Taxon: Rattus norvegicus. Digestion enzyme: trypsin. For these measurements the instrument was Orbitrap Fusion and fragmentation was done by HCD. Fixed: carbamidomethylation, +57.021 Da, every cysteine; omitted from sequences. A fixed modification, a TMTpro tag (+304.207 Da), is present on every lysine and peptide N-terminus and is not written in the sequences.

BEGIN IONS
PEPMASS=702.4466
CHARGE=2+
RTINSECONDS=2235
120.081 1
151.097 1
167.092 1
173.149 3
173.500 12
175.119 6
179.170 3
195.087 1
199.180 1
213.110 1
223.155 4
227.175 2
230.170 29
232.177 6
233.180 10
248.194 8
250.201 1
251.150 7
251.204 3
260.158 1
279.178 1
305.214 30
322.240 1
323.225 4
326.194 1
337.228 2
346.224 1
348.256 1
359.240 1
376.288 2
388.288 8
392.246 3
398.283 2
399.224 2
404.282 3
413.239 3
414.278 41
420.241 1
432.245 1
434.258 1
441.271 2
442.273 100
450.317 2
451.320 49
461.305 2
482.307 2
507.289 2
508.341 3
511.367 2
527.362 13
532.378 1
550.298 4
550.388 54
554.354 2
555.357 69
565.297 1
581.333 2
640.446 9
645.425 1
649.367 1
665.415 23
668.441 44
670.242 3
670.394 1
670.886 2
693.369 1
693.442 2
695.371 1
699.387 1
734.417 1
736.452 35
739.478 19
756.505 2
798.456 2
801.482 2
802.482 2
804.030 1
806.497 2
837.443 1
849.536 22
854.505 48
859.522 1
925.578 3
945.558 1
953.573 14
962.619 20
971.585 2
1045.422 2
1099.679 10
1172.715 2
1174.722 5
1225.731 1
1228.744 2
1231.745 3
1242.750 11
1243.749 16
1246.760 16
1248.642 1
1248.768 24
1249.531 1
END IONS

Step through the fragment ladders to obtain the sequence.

The neutral mass of the precursor (m/z 702.4466, 2+) is 1402.879 Da.

Take water plus a proton (19.018) as the start and read the y series from the C-terminus:
y1 451.320: +432.302 = K(+304.21)
y2 550.388: +99.068 = V
y3 665.415: +115.027 = D
y4 736.452: +71.037 = A
y5 849.536: +113.084 = L/I
y6 962.619: +113.083 = L/I
MH+ - last y ion: 441.27 = H with the terminal +304.21

Beginning at a proton (1.007), read the b ions from the N-terminus:
b1 442.273: +441.266 = H with the terminal +304.21
b2 555.357: +113.084 = L/I
b3 668.441: +113.084 = L/I
b4 739.478: +71.037 = A
b5 854.505: +115.027 = D
b6 953.573: +99.068 = V
Gap between the last b ion and the whole peptide (MH+, less water): 432.30 = K(+304.21)

Assigned peptide HLIADVK, theoretical mass 1402.879 Da. Caveat: nothing in these steps tells L from I.

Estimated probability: 0.99
Labelled peaks: 199.180 is int(LI-CO), 227.175 is int(LI), 305.214 is tag ion, 399.224 is int(IADV), 413.239 is int(LIAD), 414.278 is a1, 442.273 is b1, 451.320 is y1, 527.362 is a2, 532.378 is y2-H2O, 550.388 is y2, 555.357 is b2, 640.446 is a3, 665.415 is y3, 668.441 is b3, 693.442 is precursor-H2O^2, 736.452 is y4, 739.478 is b4, 849.536 is y5, 854.505 is b5, 925.578 is a6, 953.573 is b6, 962.619 is y6